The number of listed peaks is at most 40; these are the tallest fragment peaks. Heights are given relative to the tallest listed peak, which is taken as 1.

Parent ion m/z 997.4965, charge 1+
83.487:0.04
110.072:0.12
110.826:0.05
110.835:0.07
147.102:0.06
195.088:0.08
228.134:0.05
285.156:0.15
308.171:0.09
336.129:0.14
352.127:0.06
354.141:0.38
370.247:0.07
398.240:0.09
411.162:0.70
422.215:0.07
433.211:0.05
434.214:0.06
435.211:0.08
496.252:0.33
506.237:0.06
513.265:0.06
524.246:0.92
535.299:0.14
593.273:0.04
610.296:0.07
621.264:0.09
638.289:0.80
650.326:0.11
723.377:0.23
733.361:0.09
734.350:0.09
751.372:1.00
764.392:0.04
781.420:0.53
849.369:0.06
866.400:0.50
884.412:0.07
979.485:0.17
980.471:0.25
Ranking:
#1 SEHGINIDL (confident, 99%)
Mods: none
Calculated monoisotopic mass: 996.4876 Da
Precursor error: +1.6 ppm
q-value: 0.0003
Protein: Protein SON (SON, P18583)
Position in protein: 1526-1534
Residues whose order the peaks leave open: S1-E2
Assigned peaks: {"781.420": "y7", "354.141": "b3", "411.162": "b4", "524.246": "b5", "638.289": "b6", "751.372": "b7", "866.400": "b8", "764.392": "y7-NH3", "506.237": "b5-H2O", "621.264": "b6-NH3", "733.361": "b7-H2O", "734.350": "b7-NH3", "849.369": "b8-NH3", "496.252": "a5", "610.296": "a6", "723.377": "a7", "979.485": "precursor-H2O", "980.471": "precursor-NH3", "195.088": "internal HG", "228.134": "internal IN", "285.156": "internal GIN", "308.171": "internal HGI", "398.240": "internal GINI", "422.215": "internal HGIN", "110.072": "imm H"}

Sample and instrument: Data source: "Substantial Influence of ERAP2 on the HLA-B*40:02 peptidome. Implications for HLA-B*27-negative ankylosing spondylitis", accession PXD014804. The sample is from Homo sapiens. Conditions of this sample: strain: HMy2.C1R transfected with HLA-B*40:02; material: B lymphoblastoid cells; extract: HLA class I-bound peptides (W6/32 immunoaffinity, acid elution). No enzymatic digestion preceded the measurement of these peptides. Fragment spectra were generated by HCD and measured on Q Exactive.